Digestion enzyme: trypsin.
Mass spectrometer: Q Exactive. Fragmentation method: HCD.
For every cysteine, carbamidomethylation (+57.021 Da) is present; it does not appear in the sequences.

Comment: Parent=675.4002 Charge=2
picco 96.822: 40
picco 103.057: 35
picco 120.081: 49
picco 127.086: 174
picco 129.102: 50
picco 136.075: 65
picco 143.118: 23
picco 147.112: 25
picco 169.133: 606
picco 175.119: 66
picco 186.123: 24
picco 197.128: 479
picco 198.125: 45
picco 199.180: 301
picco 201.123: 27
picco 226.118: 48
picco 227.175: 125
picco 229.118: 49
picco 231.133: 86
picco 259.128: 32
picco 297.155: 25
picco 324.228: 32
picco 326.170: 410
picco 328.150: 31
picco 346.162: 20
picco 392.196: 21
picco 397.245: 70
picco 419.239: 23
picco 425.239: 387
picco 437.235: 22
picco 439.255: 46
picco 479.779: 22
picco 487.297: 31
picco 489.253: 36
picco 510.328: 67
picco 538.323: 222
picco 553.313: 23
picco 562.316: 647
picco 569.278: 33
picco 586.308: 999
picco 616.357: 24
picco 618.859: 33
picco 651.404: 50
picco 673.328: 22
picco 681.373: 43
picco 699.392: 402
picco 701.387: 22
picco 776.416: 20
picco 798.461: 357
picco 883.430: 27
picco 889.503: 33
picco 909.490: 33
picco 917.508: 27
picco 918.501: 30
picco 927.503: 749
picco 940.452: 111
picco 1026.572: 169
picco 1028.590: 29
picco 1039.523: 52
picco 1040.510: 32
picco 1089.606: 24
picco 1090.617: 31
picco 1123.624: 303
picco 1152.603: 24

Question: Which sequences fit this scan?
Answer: LLPVEVLPGAWR (0.99)

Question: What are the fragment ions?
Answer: 169.133: internal PV-CO | 175.119: y1 | 197.128: internal PV | 199.180: a2 | 201.123: internal VE-CO | 226.118: internal PGA | 227.175: b2 | 229.118: internal VE | 324.228: b3 | 326.170: internal PVE | 425.239: internal PVEV | 439.255: internal LPVE | 489.253: y4 | 538.323: internal PVEVL | 553.313: y10-H2O 2+ | 562.316: y10 2+ | 569.278: y5-NH3 | 586.308: y5 | 618.859: y11 2+ | 651.404: b6 | 699.392: y6 | 798.461: y7 | 909.490: y8-H2O | 927.503: y8 | 1026.572: y9 | 1123.624: y10